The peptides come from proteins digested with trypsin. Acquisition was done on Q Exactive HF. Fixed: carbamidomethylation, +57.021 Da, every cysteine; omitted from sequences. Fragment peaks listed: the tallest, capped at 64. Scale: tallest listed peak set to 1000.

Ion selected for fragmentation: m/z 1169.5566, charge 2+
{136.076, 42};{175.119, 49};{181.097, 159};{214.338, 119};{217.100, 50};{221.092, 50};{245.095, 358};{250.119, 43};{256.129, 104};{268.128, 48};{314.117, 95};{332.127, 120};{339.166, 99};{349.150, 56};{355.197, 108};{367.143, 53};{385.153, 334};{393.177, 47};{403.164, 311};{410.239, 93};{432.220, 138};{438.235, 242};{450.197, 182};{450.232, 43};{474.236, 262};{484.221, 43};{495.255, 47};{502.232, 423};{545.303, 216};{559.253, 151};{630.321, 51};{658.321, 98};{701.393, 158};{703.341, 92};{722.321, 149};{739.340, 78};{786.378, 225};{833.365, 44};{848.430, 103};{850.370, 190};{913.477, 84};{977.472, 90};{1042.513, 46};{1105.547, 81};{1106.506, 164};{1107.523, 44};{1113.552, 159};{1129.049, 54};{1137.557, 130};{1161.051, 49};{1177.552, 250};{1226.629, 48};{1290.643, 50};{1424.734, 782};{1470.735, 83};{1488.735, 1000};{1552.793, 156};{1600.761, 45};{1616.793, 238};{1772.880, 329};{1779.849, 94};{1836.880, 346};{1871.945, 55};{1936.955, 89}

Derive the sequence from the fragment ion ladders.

For the precursor at m/z 1169.5566 in charge state 2+, the neutral mass is 2337.099 Da.

From the C-terminus, the y series, with water plus one proton (19.018) as its origin:
y1 175.119: +156.101 = R
y3 432.220: +257.101 = tentatively A + W, or C(+57.02) + P, or E + Q, order unknown
y4 545.303: +113.083 = L/I
y? 701.393: +156.090 = tentatively R, or G + V, order unknown
y? 848.430: +147.037 = M(+15.99)
y? 977.472: +129.042 = E
y? 1106.506: +129.034 = E
y? 1177.552: +71.046 = A
y? 1290.643: +113.091 = L/I
y? 1488.735: +198.092 = tentatively P + T, order unknown
y? 1616.793: +128.058 = Q
y? 1779.849: +163.056 = Y
y? 1836.880: +57.031 = G
Beyond the last y ion, up to the whole peptide (MH+): 501.23 = a gap (residues unknown)

b series from the N-terminal end, starting value H+ (1.007):
b2 245.095: +244.088 = tentatively D + E, or M(+15.99) + P, order unknown
b3 332.127: +87.032 = S
b4 403.164: +71.037 = A
b5 502.232: +99.068 = V
b6 559.253: +57.021 = G
b7 722.321: +163.068 = Y
b8 850.370: +128.049 = Q

These steps get as far as <244.088>SAVGYQ<198.092>LAEEM(ox)<156.090>L<257.101>R, leaving the gaps open. L stands for leucine or isoleucine, which have the same mass.

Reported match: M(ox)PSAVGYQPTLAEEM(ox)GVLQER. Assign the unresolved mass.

Gap 244.088 -> M(ox)P (244.088)
Gap 198.092 -> PT (198.100)
Gap 156.090 -> GV (156.090)
Gap 257.101 -> QE (257.101)
Its calculated mass is 2337.098 Da, and the precursor gives 2337.099.

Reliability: 99%
Fragment assignments: 1488.735 = y13, 1424.734 = y13-CH4SO, 502.232 = b5, 245.095 = b2, 1836.880 = y16, 385.153 = b4-H2O, 1772.880 = y16-CH4SO, 403.164 = b4, 474.236 = a5, 1177.552 = y10, 438.235 = b5-CH4SO, 1616.793 = y14, 786.378 = b8-CH4SO, 545.303 = y4, 850.370 = b8, 1106.506 = y9, 1113.552 = y10-CH4SO, 181.097 = b2-CH4SO, 701.393 = y6, 1552.793 = y14-CH4SO, 559.253 = b6, 722.321 = b7, 432.220 = y3, 1137.557 = parent-CH4SO^2, 332.127 = b3, 355.197 = internal PSAV, 256.129 = internal PSA, 848.430 = y7, 339.166 = b4-CH4SO, 658.321 = b7-CH4SO, 314.117 = b3-H2O, 1779.849 = y15, 977.472 = y8, 913.477 = y8-CH4SO, 1470.735 = y13-H2O, 349.150 = internal GYQ, 1871.945 = y17-CH4SO, 221.092 = internal GY, 217.100 = a2, 1290.643 = y11, 1161.051 = parent-NH3^2, 175.119 = y1, 268.128 = b3-CH4SO, 1226.629 = y11-CH4SO, 495.255 = b6-CH4SO, 1042.513 = y9-CH4SO, 484.221 = b5-H2O, 136.076 = immonium Y